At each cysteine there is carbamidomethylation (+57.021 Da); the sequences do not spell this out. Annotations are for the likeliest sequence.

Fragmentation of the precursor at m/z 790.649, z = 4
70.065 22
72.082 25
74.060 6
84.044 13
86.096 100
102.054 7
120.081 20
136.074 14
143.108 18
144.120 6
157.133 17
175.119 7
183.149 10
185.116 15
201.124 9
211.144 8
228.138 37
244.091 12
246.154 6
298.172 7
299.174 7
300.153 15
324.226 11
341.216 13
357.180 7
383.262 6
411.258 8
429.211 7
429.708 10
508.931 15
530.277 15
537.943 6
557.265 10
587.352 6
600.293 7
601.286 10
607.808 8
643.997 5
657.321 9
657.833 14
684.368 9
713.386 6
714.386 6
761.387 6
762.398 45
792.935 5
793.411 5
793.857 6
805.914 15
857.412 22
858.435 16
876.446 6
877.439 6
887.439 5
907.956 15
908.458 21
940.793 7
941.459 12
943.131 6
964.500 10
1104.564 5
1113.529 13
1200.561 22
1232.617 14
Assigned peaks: {"86.096": "L/I immonium", "762.398": "y13^2", "72.082": "V immonium", "70.065": "P immonium", "1200.561": "y10", "908.458": "y16^2+i", "120.081": "F immonium", "157.133": "a2", "858.435": "b8-18", "907.956": "y16^2", "530.277": "y4", "805.914": "y14^2", "300.153": "b3", "1232.617": "b11", "136.074": "Y immonium", "1113.529": "y9", "84.044": "E-18 immonium", "244.091": "internal NE", "324.226": "internal PLL", "964.500": "y17^2", "557.265": "y9^2", "183.149": "internal PL-28", "657.321": "y11^2", "201.124": "internal LS", "411.258": "internal SPLL", "211.144": "internal PL", "102.054": "E immonium", "600.293": "b6", "175.119": "y1", "876.446": "b8", "246.154": "y2", "713.386": "b7", "74.060": "T immonium", "887.439": "y7"}
Interpretation: ALDATQLYLNEIGFSPLLSPEEEVHFAR
Reliability: confident, 99%
Lower-ranked matches: none found
PTMs: none
Calculated mass: 3158.5924 Da
Matched intensity: 65%
Backbone bonds with an ion: 15 of 27
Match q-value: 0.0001
Protein: RNA polymerase sigma factor RpoS (rpoS, A0ABR6VBG7)
Organism: Pseudomonas taiwanensis
Stretches of unproven order: A1-D3, A4-Q6, L9-E11, G13-F14, P16-L17, P20-E21, E22-V24, H25-F26

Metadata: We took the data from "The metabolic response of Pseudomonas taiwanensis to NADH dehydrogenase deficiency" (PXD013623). Species sampled: Pseudomonas taiwanensis. Digested with trypsin. Instrument: 6550 iFunnel Q-TOF LC/MS.